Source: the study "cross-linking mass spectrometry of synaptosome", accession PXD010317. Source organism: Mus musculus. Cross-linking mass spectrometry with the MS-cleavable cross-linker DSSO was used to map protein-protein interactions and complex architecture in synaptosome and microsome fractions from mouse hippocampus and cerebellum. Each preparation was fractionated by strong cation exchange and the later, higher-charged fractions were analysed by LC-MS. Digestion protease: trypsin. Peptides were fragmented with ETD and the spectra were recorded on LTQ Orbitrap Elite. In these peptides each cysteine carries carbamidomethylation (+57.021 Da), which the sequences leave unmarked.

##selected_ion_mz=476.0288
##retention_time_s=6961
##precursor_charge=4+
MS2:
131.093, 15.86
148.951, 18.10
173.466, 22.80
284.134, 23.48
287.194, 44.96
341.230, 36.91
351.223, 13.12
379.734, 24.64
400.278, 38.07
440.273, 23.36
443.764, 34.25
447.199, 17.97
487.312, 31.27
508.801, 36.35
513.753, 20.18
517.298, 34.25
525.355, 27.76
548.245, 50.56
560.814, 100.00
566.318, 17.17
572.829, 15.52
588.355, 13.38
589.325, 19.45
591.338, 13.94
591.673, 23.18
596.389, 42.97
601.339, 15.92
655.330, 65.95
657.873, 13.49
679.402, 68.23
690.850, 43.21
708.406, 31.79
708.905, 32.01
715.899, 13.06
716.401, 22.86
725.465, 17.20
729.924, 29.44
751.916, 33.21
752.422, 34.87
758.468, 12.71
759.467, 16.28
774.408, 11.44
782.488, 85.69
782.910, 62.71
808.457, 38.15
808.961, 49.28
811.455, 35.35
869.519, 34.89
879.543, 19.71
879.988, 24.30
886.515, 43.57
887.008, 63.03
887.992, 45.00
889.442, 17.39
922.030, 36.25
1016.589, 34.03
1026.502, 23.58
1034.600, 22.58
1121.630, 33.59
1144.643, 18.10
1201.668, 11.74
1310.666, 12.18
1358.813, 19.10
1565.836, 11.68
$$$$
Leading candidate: LDLIRPGSFQGLTSLRK (confidence 99%)
Modifications: none | Chemical formula: C85H145N25O24 | Error: -1.8 ppm | Intensity explained: 54% | From protein: Leucine-rich repeat-containing protein 4B (Lrrc4b, P0C192) | Position in protein: 243-259 | Organism: Mus musculus | Neutral mass: 1900.086 Da
Peak labels: 131.093 z(1), 287.194 z(2), 400.278 z(3), 487.312 z(4), 588.355 z(5), 351.223 z(6)^2, 758.468 z(7), 379.734 z(7)^2, 886.515 z(8), 443.764 z(8)^2, 517.298 z(9)^2, 560.814 z(10)^2, 589.325 z(11)^2, 715.899 z(13)^2, 725.465 c(6), 782.488 c(7), 869.519 c(8), 1016.589 c(9), 508.801 c(9)^2, 1144.643 c(10), 572.829 c(10)^2, 1201.668 c(11), 601.339 c(11)^2, 657.873 c(12)^2, 708.406 c(13)^2, 751.916 c(14)^2, 808.457 c(15)^2, 591.338 c(16)^3, 759.467 z(7)+1, 1034.600 z(9)+1, 1121.630 z(10)+1, 591.673 c(16)^3+i, 708.905 c(13)^2+i, 752.422 c(14)^2+i, 808.961 c(15)^2+i